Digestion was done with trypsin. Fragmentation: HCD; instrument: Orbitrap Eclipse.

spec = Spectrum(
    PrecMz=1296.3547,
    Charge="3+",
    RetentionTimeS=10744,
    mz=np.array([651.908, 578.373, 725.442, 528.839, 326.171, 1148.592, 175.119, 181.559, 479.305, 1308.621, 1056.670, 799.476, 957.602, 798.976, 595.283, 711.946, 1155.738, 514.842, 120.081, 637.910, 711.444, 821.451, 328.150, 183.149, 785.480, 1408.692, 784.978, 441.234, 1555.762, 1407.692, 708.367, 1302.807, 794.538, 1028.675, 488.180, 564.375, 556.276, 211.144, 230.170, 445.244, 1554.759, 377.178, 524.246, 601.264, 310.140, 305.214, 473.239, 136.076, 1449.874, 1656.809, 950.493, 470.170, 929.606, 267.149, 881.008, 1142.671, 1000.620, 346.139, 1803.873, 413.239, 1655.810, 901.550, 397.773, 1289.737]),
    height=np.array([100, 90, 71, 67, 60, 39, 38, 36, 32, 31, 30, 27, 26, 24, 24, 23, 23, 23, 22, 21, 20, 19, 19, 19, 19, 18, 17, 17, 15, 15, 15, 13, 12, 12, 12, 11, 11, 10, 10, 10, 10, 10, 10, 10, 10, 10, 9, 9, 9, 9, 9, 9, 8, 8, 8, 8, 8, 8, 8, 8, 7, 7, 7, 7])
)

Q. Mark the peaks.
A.
175.119,y1
377.178,y3
524.246,y4
595.283,y5
708.367,y6
821.451,y7
950.493,y8
1148.592,y10
1308.621,y11
1407.692,y12
1554.759,y13
1655.810,y14
794.538,b2
397.773,b2^2
957.602,b3
479.305,b3^2
1056.670,b4
528.839,b4^2
1155.738,b5
578.373,b5^2
1302.807,b6
651.908,b6^2
1449.874,b7
725.442,b7^2
798.976,b8^2
929.606,a3
1028.675,a4
183.149,int. PL-28
211.144,int. PL
310.140,int. PTE-18
326.171,int. PLD
328.150,int. PTE
441.234,int. PTEI
473.239,int. PLDF
488.180,int. C(cam)PTE
120.081,Imm-F
136.076,Imm-Y
305.214,tag ion
799.476,b8^2 iso1
1408.692,y12 iso1
1555.762,y13 iso1
1656.809,y14 iso1

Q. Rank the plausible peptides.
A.
* (tmtpro)-GK(tmtpro)YVVFFFYPLDFTFVC(cam)PTEIIAFSDR (prob. 99%)

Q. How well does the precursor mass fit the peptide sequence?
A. Calculated m/z 1296.3520 implies an error of +2.1 ppm.

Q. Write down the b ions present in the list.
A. b2, b3, b4, b5, b6, b7 and b8.